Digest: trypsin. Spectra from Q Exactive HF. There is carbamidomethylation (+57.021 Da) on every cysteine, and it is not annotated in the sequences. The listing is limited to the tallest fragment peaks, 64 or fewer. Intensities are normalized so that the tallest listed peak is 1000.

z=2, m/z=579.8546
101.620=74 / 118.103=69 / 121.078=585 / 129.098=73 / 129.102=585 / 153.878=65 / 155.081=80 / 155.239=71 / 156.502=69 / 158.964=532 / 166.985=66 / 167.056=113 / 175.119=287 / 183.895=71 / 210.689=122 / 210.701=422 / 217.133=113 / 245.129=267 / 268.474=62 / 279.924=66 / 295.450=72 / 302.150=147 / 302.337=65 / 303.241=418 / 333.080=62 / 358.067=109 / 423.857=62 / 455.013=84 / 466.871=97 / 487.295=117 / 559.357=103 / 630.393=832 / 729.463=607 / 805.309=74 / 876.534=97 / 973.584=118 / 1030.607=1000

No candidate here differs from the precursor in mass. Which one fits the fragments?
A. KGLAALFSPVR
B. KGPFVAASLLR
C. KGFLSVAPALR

Answer: B

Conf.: 0.99
What each peak is: 155.081 int. GP, 175.119 y1, 217.133 int. PF-CO, 245.129 int. PF, 302.150 int. GPF, 487.295 y9++, 559.357 y5, 630.393 y6, 729.463 y7, 876.534 y8, 973.584 y9, 1030.607 y10